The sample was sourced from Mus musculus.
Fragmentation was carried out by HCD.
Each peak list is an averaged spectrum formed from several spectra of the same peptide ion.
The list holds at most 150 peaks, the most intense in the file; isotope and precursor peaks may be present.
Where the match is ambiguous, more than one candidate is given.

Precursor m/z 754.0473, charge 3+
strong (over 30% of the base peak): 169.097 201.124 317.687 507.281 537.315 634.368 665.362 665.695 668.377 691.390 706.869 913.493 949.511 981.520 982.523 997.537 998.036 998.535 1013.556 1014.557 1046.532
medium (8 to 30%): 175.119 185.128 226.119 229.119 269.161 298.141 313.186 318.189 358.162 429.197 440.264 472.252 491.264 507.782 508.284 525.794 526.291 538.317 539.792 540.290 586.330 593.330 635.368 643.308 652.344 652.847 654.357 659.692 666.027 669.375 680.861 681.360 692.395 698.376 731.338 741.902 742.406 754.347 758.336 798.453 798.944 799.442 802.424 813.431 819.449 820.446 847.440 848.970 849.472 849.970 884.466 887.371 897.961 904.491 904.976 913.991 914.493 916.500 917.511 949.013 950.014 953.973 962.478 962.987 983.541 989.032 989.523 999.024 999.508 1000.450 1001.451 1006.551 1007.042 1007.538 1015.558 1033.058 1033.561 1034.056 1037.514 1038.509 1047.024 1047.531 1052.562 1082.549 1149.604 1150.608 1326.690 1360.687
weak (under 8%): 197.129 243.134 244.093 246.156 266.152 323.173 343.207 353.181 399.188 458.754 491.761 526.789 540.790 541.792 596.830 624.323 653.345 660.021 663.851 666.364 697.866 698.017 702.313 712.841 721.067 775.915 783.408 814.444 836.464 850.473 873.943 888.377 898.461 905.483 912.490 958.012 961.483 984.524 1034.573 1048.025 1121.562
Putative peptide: APAETLRPFS(ph)PPQGPPPPPAR (very strong)
Modifications: phosphorylation on S10
Molecular formula: C100H155N28O30P
Calculated mass: 2259.1202 Da
Interpreted peaks:
175.119 y1
246.156 y2
343.207 y3
440.264 y4
537.315 y5
269.161 y5++
634.368 y6
317.687 y6++
916.500 y9
458.754 y9++
1013.556 y10
507.281 y10++
712.841 y13++
1046.532 y19++
698.017 y19+++
169.097 b2
836.464 b8
983.541 b9
1326.690 y13-H3PO4
663.851 y13-H3PO4++
997.537 y19-H3PO4++
1037.514 y19-H2O++
1052.562 b10-H3PO4
1149.604 b11-H3PO4
813.431 b16-H3PO4++
266.152 internal PPA
298.141 internal PAE
323.173 internal PPQ
399.188 internal PAET
668.377 internal PAETLR
318.189 y6++ iso1
507.782 y10++ iso1
508.284 y10++ iso2
538.317 y5 iso1
635.368 y6 iso1
669.375 internal PAETLR iso1
917.511 y9 iso1
998.036 y19-H3PO4++ iso1
998.535 y19-H3PO4++ iso2
999.024 y19-H3PO4++ iso3
1014.557 y10 iso1
1015.558 y10 iso2
1047.024 y19++ iso1
1047.531 y19++ iso2
1048.025 y19++ iso3
1150.608 b11-H3PO4 iso1